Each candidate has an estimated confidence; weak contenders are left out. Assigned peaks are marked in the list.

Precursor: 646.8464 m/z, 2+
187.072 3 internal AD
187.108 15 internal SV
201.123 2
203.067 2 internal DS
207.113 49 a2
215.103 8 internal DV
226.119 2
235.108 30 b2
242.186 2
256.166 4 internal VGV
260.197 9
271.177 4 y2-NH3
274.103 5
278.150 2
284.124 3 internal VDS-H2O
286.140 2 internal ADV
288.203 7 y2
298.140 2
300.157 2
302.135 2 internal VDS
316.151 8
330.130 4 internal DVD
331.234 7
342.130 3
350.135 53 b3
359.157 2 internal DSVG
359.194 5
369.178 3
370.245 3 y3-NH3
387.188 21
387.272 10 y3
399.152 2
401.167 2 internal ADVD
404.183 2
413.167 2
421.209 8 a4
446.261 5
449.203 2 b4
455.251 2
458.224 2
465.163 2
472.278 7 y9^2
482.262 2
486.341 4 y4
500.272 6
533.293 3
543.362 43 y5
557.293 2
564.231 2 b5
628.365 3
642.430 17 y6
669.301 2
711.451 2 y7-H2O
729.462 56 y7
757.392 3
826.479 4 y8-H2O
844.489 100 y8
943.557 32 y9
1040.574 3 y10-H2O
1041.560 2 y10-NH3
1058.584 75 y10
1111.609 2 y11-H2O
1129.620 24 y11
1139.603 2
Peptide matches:
1) YADVDSVGVVIR (almost certain, 99%)
Modified residues: none
Calculated mass: 1291.6772 Da
Mass error: +0.8 ppm
Intensity explained: 84%
Cleavages seen: 10 of 11
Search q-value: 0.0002
Protein: Protoporphyrinogen oxidase, putative (CT1898, Q8KB91)
Protein positions: 260-271

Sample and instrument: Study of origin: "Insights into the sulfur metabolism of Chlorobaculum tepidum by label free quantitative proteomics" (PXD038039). The sample derives from Chlorobaculum tepidum TLS. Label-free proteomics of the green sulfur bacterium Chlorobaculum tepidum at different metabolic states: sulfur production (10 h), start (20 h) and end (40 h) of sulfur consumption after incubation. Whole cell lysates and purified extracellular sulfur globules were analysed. Experimental condition: material: extracellular sulfur globules; time: 20 hours post incubation. Digestion was done with trypsin. Peptides were fragmented with HCD.